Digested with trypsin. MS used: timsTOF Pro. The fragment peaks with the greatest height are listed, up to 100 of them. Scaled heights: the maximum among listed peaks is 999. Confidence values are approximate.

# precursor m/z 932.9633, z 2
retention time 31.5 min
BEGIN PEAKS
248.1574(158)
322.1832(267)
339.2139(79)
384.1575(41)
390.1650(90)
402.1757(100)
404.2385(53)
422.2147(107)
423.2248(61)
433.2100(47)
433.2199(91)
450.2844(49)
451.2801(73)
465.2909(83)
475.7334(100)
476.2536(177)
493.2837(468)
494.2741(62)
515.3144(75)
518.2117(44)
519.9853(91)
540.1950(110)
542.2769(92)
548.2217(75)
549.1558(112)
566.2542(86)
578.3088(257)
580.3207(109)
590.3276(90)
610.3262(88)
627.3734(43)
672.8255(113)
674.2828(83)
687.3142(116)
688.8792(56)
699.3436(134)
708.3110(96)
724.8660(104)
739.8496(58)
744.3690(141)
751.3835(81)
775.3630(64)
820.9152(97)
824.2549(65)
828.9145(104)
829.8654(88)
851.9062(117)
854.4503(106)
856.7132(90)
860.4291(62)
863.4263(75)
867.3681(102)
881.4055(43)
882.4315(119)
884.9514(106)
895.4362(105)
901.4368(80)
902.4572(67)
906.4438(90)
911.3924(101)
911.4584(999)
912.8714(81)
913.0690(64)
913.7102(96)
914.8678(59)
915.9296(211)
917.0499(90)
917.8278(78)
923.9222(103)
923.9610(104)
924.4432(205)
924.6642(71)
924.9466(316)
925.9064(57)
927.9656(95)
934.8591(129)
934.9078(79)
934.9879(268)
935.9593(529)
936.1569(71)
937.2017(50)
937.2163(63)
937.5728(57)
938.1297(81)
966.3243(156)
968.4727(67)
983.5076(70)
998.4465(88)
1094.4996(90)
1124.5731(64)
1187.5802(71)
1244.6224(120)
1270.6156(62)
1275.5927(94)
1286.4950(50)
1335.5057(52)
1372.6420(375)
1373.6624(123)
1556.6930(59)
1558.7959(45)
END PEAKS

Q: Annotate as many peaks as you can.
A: y2 +TK 248.16; y4 +SS 422.21; y6 +GV 578.31; y8 +IY 854.45; y9 +E 983.51; y11 +YE 1275.59; y12 +P 1372.64; y14²⁺ +LK(+43.01) 828.91; b3 +AHL 322.18; b4 +K(+43.01) 493.28; b5 +P 590.33; b7 +YE 882.43; b9 +EI 1124.57; b11²⁺ +YG 672.83; b4-NH3 476.25; b10-NH3 1270.62; a4 465.29; precursor-H2O²⁺ 923.96; precursor-NH3²⁺ 924.44; precursor-NH3²⁺+i 924.95

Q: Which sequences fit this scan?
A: AHLK(+43.01)PYEEIYGVSSTK 90%

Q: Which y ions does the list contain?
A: y2, y4, y6, y8, y9, y11, y12 and y14.

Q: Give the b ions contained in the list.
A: b3, b4, b5, b7, b9 and b11.

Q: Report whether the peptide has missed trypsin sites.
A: Zero.

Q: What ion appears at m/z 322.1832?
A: The signal at m/z 322.1832 corresponds to b3, namely the first 3 residues (AHL), charge 1+.